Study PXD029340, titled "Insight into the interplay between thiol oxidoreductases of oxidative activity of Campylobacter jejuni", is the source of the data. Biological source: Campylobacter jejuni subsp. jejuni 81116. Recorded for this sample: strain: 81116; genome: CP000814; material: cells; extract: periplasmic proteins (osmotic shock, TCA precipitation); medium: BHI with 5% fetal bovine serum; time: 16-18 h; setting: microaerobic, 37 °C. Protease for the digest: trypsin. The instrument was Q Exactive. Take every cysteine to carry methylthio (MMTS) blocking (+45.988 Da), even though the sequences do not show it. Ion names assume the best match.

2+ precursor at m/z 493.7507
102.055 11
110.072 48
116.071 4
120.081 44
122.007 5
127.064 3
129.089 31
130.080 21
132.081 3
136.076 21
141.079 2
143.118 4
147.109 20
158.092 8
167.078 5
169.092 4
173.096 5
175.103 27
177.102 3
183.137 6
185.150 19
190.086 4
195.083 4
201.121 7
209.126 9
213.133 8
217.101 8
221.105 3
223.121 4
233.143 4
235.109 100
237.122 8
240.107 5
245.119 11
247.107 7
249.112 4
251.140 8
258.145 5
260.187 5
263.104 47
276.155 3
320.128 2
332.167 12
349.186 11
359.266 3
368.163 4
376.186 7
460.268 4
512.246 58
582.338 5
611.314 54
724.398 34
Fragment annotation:
- 349.186: y3
- 512.246: y4
- 611.314: y5
- 724.398: y6
- 263.104: b2
- 376.186: b3
- 158.092: y1-NH3
- 235.109: a2
- 120.081: immonium F
- 136.076: immonium Y
Interpretation: DFLVYSSR
Reliability: very likely
Formula: C45H67N11O14
Backbone bonds with an ion: 4 of 7
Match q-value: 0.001
Species: Campylobacter jejuni
Precursor neutral mass: 985.487 Da
Stretches of unproven order: D1-F2, S6-R8